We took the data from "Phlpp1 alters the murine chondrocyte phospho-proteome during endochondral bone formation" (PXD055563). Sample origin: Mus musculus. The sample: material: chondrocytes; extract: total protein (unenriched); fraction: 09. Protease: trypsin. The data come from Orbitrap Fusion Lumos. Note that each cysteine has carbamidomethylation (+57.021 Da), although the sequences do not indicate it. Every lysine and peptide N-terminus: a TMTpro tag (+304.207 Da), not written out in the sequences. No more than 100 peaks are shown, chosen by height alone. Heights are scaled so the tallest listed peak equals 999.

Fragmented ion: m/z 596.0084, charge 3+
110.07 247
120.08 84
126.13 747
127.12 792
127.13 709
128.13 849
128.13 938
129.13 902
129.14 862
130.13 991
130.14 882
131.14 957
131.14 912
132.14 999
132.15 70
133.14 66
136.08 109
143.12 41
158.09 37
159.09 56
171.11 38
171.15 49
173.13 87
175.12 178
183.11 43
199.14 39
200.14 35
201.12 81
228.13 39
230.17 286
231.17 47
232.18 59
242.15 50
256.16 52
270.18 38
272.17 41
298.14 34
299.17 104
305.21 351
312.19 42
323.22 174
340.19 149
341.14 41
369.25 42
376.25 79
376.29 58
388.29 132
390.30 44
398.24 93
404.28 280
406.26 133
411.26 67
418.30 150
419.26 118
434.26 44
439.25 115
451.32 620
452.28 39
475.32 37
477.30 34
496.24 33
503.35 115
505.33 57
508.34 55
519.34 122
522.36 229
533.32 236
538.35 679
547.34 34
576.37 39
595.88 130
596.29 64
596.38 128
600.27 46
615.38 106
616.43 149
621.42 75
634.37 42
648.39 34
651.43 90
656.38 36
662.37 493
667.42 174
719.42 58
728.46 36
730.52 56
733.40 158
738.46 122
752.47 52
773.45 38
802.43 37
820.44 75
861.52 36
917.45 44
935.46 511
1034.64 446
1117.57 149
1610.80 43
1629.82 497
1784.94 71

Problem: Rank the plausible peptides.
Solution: VEEASDLSISK
Match confidence: 0.99

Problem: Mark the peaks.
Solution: 132.14 reporter ion | 130.13 reporter ion | 131.14 reporter ion | 128.13 reporter ion | 131.14 reporter ion | 129.13 reporter ion | 130.14 reporter ion | 129.14 reporter ion | 128.13 reporter ion | 127.12 reporter ion | 126.13 reporter ion | 127.13 reporter ion | 538.35 y2 | 451.32 y1 | 935.46 b6 | 662.37 b3 | 305.21 whole tag | 404.28 b1 | 533.32 b2 | 733.40 b4 | 1117.57 b8-18 | 738.46 y4 | 651.43 y3 | 820.44 b5 | 132.15 reporter ion | 133.14 reporter ion | 376.29 a1 | 505.33 a2 | 917.45 b6-18 | 634.37 a3 | 802.43 b5-18

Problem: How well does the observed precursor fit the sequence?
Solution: The deviation from the calculated m/z of 596.0078 is +0.9 ppm.

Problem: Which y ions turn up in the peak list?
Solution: y1, y2, y3 and y4.